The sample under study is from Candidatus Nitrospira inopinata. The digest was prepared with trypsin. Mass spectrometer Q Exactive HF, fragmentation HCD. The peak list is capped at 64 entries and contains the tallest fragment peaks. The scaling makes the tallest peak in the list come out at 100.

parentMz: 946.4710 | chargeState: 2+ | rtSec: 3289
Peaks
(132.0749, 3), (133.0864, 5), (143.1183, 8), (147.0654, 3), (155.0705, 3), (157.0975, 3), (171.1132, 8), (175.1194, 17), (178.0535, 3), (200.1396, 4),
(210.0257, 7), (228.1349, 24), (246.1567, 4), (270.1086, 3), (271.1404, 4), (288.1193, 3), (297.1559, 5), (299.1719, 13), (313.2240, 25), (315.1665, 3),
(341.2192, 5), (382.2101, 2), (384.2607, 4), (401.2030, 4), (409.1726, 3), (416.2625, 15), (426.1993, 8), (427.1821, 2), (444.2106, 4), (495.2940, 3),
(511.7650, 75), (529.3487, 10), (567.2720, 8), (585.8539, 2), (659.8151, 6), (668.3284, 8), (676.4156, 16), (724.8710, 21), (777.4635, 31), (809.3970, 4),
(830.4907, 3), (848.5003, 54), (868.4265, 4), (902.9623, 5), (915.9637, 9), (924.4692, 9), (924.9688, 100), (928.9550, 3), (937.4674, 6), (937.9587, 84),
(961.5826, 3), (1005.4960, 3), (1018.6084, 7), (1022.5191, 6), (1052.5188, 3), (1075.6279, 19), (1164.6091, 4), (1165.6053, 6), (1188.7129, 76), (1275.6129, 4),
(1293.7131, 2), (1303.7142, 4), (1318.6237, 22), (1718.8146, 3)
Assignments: [(157.0975, "b1"), (175.1194, "y1"), (270.1086, "internal GTE-H2O"), (288.1193, "internal GTE"), (297.1559, "b3-H2O"), (315.1665, "b3"), (401.2030, "internal GTEL"), (426.1993, "b4-H2O"), (444.2106, "b4"), (511.7650, "y8^2+"), (567.2720, "y4"), (659.8151, "y11-NH3^2+"), (668.3284, "y11^2+"), (724.8710, "y12^2+"), (809.3970, "y6"), (868.4265, "y15^2+"), (937.4674, "p-H2O^2+"), (937.9587, "p-NH3^2+"), (1005.4960, "y8-NH3"), (1022.5191, "y8"), (1318.6237, "y11-NH3"), (1718.8146, "y15-NH3")]
Proposed peptide: (+43.01)-IGTELPTDGRLEFNMR, high, 90%
Mods: carbamylation on the N-terminus
Formula: C80H130N24O27S
Theoretical neutral mass: 1890.9258 Da
Explained intensity: 36%
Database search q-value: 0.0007
Source protein: Putative Vitamin B12 transporter BtuB (NITINOP_2550, A0A0S4L0I7)
Protein's organism: Candidatus Nitrospira
Residues whose order the peaks leave open: G2-T3, P6-D8, G9-R10, L11-E12, F13-M15